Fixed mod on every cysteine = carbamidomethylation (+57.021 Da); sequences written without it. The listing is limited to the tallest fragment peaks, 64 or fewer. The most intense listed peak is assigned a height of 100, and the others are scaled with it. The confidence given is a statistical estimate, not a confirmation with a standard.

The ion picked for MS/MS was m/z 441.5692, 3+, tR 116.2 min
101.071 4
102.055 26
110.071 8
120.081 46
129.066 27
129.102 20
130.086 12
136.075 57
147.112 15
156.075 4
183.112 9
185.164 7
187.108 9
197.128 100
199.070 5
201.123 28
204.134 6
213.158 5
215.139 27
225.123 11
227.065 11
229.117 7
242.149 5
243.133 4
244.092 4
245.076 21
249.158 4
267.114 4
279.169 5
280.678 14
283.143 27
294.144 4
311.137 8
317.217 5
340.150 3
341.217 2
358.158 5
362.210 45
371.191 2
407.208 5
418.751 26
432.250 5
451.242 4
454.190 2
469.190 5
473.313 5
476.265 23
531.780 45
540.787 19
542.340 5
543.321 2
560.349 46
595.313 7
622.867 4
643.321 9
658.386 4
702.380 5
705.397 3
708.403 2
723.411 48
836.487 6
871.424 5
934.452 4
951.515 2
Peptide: EIEDLYSRLGK (prob. 0.99)
Monoisotopic mass: 1321.6878 Da
Bond coverage: 9 of 10
Order not fixed by the main ion series: E1-I2
Assignments:
  136.075 immonium Y
  723.411 y(6)
  560.349 y(5)
  531.780 y(9)-H2O²⁺
  362.210 y(6)²⁺
  201.123 internal DL-CO
  215.139 a(2)
  102.055 a(1)
  418.751 y(7)²⁺
  476.265 y(8)²⁺
  245.076 internal ED
  129.102 y(1)-H2O
  540.787 y(9)²⁺
  147.112 y(1)
  280.678 y(5)²⁺
  130.086 y(1)-NH3
  225.123 b(2)-H2O
  227.065 internal ED-H2O
  187.108 y(2)-NH3
  229.117 internal DL
  204.134 y(2)
  473.313 y(4)
  358.158 internal IED
  542.340 y(5)-H2O
  317.217 y(3)
  469.190 b(4)-H2O
  243.133 b(2)
  340.150 internal IED-H2O
  705.397 y(6)-H2O
  543.321 y(5)-NH3
  951.515 y(8)

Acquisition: Sample: Homo sapiens. Proteolysis was carried out with trypsin. For these spectra the fragmentation method was HCD.